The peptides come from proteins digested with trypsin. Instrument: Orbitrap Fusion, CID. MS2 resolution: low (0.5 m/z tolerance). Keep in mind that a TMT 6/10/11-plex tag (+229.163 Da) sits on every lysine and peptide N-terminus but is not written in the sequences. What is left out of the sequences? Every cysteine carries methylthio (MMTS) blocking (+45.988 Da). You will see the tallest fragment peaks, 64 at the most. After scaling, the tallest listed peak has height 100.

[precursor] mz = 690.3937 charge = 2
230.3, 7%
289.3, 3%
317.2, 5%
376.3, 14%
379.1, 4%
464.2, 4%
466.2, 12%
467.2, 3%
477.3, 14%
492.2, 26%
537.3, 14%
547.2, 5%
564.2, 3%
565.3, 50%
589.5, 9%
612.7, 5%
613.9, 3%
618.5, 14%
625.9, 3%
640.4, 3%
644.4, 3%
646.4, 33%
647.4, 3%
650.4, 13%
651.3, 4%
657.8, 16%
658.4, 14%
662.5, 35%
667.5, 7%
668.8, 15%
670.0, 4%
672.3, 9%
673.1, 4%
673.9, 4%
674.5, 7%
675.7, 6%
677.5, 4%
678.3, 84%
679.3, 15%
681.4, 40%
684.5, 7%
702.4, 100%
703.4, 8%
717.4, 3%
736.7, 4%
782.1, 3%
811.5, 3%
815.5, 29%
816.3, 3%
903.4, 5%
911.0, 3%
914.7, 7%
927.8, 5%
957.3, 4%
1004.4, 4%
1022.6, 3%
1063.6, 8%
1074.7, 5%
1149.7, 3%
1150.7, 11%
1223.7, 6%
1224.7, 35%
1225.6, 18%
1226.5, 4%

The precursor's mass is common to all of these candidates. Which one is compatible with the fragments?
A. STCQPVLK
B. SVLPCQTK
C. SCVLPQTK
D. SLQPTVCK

Which one? C, SCVLPQTK. Count of matched b and y ions: 4 for A, 7 for B, 12 for C and 4 for D.

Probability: 0.99
Fragment assignments: 702.4 y4, 678.3 b4, 565.3 b3, 681.4 p-H2O^2, 815.5 y5, 679.3 b4 13C, 376.3 y1, 537.3 a3, 477.3 y2, 650.4 a4, 466.2 b2, 1063.6 y7, 703.4 y4 13C, 914.7 y6, 684.5 y4-H2O, 317.2 b1, 547.2 b3-H2O, 903.4 b6, 1004.4 b7, 467.2 b2 13C, 289.3 a1